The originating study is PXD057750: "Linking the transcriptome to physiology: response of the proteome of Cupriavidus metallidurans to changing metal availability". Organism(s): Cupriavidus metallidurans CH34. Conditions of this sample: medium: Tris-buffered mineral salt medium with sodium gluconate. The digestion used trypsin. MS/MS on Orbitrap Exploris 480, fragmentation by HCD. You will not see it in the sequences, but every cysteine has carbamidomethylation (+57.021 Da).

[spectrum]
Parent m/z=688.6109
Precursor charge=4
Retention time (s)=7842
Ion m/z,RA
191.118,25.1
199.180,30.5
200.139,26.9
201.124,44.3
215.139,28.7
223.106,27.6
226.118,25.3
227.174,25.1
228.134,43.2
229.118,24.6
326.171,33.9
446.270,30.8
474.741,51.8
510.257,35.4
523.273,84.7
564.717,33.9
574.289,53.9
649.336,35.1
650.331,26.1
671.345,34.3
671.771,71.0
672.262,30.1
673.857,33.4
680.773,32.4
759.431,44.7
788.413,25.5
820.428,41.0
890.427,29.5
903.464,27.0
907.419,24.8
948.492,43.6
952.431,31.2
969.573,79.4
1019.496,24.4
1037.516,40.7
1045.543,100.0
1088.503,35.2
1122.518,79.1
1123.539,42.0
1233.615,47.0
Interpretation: SDIPHVMN[Deamidated]GLGVAIISTPQGLMTDRK 85%
PTMs: deamidation on N8
Chemical formula: C118H199N33O38S2
Calculated mass: 2750.4095 Da
Explained intensity: 37%
Cleavages seen: 9 of 25
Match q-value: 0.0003
Taxon: Cupriavidus metallidurans
Precursor neutral mass: 2750.414 Da
Residues whose order the peaks leave open: S1-V6, M7-G9, L10-G11, V12-I14, S16-T17, G20-L21, M22-K26
Peak identities: internal GLG (228.134) | internal DIP (326.171) | y9 2+ (523.273) | b6 (649.336) | y5 (650.331) | y12 2+ (673.857) | y7 (820.428) | y8 (948.492) | b9 (952.431) | y9 (1045.543) | b11 (1122.518) | y11 (1233.615)